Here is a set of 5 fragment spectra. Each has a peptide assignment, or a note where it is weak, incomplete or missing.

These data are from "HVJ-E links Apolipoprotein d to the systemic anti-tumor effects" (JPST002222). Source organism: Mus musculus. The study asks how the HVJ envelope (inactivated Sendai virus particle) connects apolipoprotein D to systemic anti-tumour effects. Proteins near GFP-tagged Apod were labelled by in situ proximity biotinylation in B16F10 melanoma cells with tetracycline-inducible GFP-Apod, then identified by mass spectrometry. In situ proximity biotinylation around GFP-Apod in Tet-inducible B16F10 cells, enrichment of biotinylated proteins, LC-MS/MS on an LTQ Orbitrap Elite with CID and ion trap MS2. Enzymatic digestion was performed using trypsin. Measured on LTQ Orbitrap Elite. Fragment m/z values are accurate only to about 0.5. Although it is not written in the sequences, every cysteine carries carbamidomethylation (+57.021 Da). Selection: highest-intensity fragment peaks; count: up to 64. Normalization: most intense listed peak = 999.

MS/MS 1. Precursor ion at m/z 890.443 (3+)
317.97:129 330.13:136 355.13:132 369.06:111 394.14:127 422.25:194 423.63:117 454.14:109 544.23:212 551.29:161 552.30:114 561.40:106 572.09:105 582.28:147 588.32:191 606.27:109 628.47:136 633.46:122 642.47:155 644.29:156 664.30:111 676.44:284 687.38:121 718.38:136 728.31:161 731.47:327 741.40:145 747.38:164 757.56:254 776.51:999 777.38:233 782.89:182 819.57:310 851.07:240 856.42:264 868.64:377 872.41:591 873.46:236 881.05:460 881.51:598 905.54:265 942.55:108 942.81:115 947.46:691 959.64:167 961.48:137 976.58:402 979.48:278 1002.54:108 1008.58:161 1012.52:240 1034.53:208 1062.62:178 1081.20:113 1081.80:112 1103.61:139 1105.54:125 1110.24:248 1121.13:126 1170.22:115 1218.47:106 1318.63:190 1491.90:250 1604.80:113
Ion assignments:
- y6, 776.51
- y7 +E, 905.54
- y8 +A, 976.58
- y9 +E, 1105.54
- b5, 544.23
- b13(2+), 747.38
- b14(2+) +A, 782.89
- b17(2+) +EAE, 947.46
- b9-H2O, 1002.54
- y6 M+1, 777.38
Likeliest peptide: TLTDISFQNNVLFAEAEPDFELR [0.90]
Elemental formula: C120H181N29O40
Matched intensity: 25%
Cleavages seen: 6 of 22

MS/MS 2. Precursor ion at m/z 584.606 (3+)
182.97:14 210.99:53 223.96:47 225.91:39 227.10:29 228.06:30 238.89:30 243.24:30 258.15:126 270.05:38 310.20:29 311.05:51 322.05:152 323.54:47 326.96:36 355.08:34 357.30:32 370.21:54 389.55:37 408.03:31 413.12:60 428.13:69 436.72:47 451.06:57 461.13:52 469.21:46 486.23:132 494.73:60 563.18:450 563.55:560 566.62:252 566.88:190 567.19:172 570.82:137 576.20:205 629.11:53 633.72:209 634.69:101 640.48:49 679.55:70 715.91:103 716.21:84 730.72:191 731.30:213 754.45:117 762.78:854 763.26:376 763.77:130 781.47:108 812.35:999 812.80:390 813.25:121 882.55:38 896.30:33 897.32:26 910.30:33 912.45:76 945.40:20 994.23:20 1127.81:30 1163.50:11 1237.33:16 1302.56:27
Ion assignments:
- y2 +M[Oxidation]R, 322.05
- y3 +E, 451.06
- y6(2+) +MEN, 413.12
- y7 +A, 896.30
- y10(2+) +VRD, 633.72
- y12(2+) +EE, 762.78
- y13(2+) +V, 812.35
- b2 +KV, 228.06
- b3 +E, 357.30
- b4 +E, 486.23
- b12(2+), 715.91
- b4-NH3, 469.21
- b5-H2O, 567.19
Likeliest peptide: KVEEVRDAMENEM[Oxidation]R [0.95]
Elemental formula: C69H118N22O27S2
Matched intensity: 36%
Cleavages seen: 8 of 13

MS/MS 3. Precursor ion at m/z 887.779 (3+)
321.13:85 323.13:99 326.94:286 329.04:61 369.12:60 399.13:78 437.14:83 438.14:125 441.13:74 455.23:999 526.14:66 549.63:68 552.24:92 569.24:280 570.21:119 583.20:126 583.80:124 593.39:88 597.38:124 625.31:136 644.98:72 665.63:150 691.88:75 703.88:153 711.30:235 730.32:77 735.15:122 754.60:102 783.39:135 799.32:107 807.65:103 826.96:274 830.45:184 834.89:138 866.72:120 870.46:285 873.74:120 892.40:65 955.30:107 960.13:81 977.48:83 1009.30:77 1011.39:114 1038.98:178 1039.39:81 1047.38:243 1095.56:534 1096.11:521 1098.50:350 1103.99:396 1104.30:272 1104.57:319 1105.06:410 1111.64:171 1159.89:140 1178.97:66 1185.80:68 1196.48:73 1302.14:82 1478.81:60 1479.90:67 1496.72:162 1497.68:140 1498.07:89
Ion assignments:
- y4, 455.23
- y5 +N, 569.24
- y7 +TE, 799.32
- y9 +PL, 1009.30
- y10(2+) +R, 583.20
- y17(2+), 955.30
- b9, 1098.50
- b9(2+), 549.63
- b10(2+) +S, 593.39
- b13 +PVD, 1496.72
- b14(2+) +R, 826.96
- b18(2+), 1047.38
- b19(2+) +N, 1103.99
- y4-H2O, 437.14
- y4-NH3, 438.14
- y5-NH3, 552.24
- b13-H2O, 1478.81
- y5 M+1, 570.21
- b13 M+1, 1497.68
Likeliest peptide: RPNKQEESESPVDRPLTENPPNK [0.90]
Elemental formula: C111H181N35O41
Matched intensity: 37%
Cleavages seen: 8 of 22

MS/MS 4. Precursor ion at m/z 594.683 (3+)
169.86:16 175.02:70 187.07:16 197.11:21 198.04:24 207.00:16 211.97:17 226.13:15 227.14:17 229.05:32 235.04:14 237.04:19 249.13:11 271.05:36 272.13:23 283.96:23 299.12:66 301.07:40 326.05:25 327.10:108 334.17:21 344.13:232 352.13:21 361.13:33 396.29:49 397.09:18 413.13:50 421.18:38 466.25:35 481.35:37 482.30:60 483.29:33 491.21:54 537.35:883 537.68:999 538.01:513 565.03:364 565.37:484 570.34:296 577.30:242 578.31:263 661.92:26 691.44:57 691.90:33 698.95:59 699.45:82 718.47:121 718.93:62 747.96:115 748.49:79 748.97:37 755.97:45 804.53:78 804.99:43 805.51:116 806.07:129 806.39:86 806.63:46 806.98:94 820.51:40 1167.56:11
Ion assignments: no ion series assigned
Likeliest peptide: no confident match

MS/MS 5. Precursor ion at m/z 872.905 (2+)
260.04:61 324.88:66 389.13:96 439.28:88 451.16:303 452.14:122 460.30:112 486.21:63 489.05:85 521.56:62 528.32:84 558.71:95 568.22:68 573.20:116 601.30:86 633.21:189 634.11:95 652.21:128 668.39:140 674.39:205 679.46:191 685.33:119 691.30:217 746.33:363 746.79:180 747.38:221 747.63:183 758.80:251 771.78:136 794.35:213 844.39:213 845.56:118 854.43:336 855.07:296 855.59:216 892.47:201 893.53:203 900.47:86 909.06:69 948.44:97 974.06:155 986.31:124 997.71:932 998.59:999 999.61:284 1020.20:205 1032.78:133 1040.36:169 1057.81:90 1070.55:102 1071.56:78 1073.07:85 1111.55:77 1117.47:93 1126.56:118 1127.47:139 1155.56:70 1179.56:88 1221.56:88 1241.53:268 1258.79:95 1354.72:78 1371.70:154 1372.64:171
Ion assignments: no ion series assigned
Likeliest peptide: not identified